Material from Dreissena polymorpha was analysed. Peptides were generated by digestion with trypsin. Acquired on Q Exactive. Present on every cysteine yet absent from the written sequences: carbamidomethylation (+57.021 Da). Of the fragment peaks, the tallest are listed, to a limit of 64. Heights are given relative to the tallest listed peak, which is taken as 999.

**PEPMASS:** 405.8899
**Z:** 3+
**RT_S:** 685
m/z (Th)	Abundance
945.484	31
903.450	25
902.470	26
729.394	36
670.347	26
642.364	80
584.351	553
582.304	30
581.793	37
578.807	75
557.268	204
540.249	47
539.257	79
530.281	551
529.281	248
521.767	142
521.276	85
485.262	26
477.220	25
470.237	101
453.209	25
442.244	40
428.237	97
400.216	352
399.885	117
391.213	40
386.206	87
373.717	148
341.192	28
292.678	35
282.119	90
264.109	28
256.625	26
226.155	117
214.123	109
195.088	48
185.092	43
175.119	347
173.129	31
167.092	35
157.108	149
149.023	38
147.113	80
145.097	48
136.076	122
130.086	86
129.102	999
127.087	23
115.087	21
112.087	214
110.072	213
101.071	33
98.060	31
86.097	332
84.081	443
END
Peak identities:
m/z 175.119: y1
m/z 373.717: y6²⁺
m/z 530.281: y9²⁺
m/z 341.192: b3
m/z 470.237: b4
m/z 557.268: b5
m/z 670.347: b6
m/z 386.206: b7²⁺
m/z 521.276: b9²⁺
m/z 157.108: y1-H2O
m/z 428.237: y3-NH3
m/z 529.281: y4-NH3
m/z 642.364: y5-NH3
m/z 729.394: y6-NH3
m/z 521.767: y9-NH3²⁺
m/z 453.209: b4-NH3
m/z 539.257: b5-H2O
m/z 442.244: a4
m/z 399.885: parent-H2O³⁺
m/z 400.216: parent-NH3³⁺
m/z 185.092: int. PS
m/z 86.097: imm. L/I
m/z 112.087: imm. R-NH3
Sequence: RPSESLTNRR
Est. probability: 99%
Theoretical neutral mass: 1214.6480 Da
Precursor mass error: -0.1 ppm
Bonds covered: 7 of 9
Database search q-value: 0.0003
Protein's organism: Dreissena polymorpha
Neutral mass: 1214.648 Da
Order not fixed by the main ion series: P2-S3, N8-R9